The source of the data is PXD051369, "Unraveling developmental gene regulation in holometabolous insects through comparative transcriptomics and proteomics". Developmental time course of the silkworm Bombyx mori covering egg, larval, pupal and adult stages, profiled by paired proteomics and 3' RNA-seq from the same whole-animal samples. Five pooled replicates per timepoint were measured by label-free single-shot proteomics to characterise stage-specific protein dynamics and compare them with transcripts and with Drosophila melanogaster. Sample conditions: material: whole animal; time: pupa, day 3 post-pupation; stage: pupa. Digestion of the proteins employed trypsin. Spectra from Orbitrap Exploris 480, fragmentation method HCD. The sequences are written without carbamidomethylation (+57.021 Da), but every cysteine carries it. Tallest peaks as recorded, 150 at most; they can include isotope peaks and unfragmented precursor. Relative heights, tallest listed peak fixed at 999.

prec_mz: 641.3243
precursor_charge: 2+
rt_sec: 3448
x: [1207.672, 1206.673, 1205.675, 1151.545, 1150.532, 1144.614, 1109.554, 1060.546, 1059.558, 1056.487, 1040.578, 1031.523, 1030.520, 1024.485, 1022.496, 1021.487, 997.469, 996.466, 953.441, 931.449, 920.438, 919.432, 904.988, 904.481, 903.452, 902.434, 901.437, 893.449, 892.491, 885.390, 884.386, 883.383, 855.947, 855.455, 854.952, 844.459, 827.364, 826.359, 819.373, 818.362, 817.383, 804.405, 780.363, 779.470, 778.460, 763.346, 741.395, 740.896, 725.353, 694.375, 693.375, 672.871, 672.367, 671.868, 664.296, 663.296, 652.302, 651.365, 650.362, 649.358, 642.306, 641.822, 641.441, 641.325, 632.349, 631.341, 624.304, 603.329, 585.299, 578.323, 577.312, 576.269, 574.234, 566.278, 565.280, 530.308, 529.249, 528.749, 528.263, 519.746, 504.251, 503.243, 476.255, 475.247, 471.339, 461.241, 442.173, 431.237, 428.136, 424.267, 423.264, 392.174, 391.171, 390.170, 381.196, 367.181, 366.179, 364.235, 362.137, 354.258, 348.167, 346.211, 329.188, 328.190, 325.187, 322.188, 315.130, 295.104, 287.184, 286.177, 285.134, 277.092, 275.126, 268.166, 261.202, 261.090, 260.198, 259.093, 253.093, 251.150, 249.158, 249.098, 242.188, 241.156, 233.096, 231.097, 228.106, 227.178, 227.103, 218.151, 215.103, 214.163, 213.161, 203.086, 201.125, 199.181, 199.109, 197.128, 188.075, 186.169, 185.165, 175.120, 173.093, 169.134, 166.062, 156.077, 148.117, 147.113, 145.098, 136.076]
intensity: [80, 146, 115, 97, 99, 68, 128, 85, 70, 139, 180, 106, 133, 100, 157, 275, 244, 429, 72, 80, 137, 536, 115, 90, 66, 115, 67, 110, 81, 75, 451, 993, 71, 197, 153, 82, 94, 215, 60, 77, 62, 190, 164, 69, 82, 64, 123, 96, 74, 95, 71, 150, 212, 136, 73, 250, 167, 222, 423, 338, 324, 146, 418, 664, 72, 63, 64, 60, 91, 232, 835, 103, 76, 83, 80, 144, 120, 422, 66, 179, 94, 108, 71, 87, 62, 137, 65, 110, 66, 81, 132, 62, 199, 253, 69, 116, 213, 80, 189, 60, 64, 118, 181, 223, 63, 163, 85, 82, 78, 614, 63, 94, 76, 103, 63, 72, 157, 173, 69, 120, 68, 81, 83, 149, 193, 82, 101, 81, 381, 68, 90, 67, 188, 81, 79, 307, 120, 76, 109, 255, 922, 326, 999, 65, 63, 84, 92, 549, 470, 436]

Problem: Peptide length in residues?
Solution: The peptide is 12 residues long.

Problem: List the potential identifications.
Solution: TALLGYSDDQAK
Match probability: 90%
Other candidates: nothing close

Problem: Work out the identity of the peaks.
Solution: imm Y 136.076 | a2+ 145.098 | y1+ 147.113 | y1+ isotope 148.117 | b2+ 173.093 | y2-NH3+ 201.125 | y2+ 218.151 | b3-H2O+ 268.166 | b3+ 286.177 | internal DQA 315.130 | y3+ 346.211 | y4+ 461.241 | y5+ 576.269 | precursor++ 641.325 | precursor++ isotope 641.822 | y6+ 663.296 | y6+ isotope 664.296 | y7+ 826.359 | y7+ isotope 827.364 | y8+ 883.383 | y8+ isotope 884.386 | y8+ 2nd isotope 885.390 | y9+ 996.466 | y9+ isotope 997.469 | y10+ 1109.554

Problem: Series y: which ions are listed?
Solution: y1, y2, y3, y4, y5, y6, y7, y8, y9 and y10.